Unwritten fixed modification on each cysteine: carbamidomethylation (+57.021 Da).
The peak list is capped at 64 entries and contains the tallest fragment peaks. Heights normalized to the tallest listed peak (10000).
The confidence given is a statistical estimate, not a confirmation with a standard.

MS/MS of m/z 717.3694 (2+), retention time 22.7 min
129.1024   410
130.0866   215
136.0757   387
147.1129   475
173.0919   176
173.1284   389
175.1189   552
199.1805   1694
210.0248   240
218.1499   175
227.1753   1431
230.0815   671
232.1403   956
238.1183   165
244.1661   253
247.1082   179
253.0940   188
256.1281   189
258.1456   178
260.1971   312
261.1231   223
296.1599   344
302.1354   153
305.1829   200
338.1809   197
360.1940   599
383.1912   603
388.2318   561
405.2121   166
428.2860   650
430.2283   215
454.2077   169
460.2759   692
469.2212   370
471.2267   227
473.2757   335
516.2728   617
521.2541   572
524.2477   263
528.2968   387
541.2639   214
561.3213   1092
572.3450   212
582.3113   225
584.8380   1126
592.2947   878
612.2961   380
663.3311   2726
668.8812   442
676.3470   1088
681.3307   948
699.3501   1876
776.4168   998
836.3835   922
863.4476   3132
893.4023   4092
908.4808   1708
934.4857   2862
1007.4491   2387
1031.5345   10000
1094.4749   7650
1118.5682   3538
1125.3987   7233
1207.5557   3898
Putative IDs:
#1 LLLSNGCDTAEIK - high, 99%
Mods: only the fixed ones
Formula: C60H104N16O22S
Precursor error: +0.7 ppm
Explained intensity: 35%
Cleavages seen: 10 of 12
Protein match: Pyruvate dehydrogenase E1 component subunit alpha (PPAR00522_LOCUS11481, A0A7S0UY10)
Protein positions: 326-338
Neutral mass: 1432.724 Da
Stretches of unproven order: A10-E11
Peak annotations:
129.1024 y1-H2O
130.0866 y1-NH3
147.1129 y1
199.1805 a2
227.1753 b2
260.1971 y2
302.1354 int. TAE
460.2759 y4
561.3213 y5
676.3470 y6
836.3835 y7
893.4023 y8
1007.4491 y9
1094.4749 y10
1207.5557 y11
Looks chimeric with: EALSPASIAASEASK/2 at m/z 716.37, with y3 305.1829, y5 521.2541, y6 592.2947, y7 663.3311, y8 776.4168, y9 863.4476, y10 934.4857, y11 1031.5345, y12 1118.5682

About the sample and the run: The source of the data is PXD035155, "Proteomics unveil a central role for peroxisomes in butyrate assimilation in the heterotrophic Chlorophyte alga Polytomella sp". Sample: Polytomella sp. SAG 198.80. Sample conditions: strain: SAG 198.80; material: cells; medium: HBP medium with butyrate (1 gC/L); time: exponential growth phase. For digestion, trypsin was used. These spectra were measured on Q Exactive HF.